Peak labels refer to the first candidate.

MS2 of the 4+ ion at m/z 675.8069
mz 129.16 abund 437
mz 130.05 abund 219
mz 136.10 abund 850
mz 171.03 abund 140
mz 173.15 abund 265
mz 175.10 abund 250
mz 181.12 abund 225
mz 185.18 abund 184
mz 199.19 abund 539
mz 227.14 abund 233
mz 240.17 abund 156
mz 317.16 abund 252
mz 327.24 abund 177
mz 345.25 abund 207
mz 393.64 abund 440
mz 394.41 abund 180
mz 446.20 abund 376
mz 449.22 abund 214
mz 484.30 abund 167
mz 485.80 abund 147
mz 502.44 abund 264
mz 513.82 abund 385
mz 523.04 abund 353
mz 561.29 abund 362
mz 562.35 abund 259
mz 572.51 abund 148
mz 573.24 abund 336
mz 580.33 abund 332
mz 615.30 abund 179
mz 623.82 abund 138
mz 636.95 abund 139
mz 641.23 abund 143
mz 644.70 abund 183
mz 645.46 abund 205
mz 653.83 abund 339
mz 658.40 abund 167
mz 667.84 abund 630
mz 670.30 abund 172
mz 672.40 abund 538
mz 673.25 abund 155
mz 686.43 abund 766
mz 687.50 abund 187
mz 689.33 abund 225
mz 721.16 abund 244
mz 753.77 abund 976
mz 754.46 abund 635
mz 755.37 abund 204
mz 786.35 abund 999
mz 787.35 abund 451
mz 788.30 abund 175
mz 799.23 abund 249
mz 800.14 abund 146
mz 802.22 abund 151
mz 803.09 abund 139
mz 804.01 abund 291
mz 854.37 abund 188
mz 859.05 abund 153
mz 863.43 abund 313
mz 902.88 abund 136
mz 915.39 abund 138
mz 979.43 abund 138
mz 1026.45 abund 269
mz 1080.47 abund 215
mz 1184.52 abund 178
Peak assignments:
786.35	y7
753.77	y13-H3PO4^2+
136.10	imm Y
199.19	a2
672.40	y12-H3PO4^2+ or y6-NH3
787.35	y7 13C
393.64	y7^2+
446.20	y4
561.29	y5
580.33	y10^2+
863.43	y22^3+
1026.45	y9-H2O
317.16	y3
175.10	y1
799.23	b7
721.16	y12^2+
227.14	b2
689.33	y6
1080.47	y18^2+
345.25	y6^2+
327.24	a3
670.30	b6
484.30	b4
800.14	b7 13C
915.39	y8
979.43	b9-H2O
902.88	y15^2+
Proposed sequence: LLKEGEEPTVYS(ph)DDEEPKDEAAR [98%]
Formula: C111H175N28O48P
Precursor mass error: +4.9 ppm
Share of listed intensity explained: 50%
From protein: Membrane-associated progesterone receptor component 1 (Pgrmc1, P70580)
Taxon: Rattus norvegicus
Order taken from the database: K3-E4, T9-Y11, S12-D13, D14-E15

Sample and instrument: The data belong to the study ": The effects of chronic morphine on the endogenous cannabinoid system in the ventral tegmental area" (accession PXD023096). The biological source of the sample is Rattus norvegicus. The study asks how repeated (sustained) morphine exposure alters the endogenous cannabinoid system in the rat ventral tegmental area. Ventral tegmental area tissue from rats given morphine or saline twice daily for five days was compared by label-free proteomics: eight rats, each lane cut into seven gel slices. Sample conditions: strain: Sprague Dawley; material: ventral tegmental area tissue; extract: RIPA lysate, SDS-PAGE in-gel trypsin digest. MS instrument: Orbitrap Fusion Lumos. Fragment tolerance: 0.5 m/z.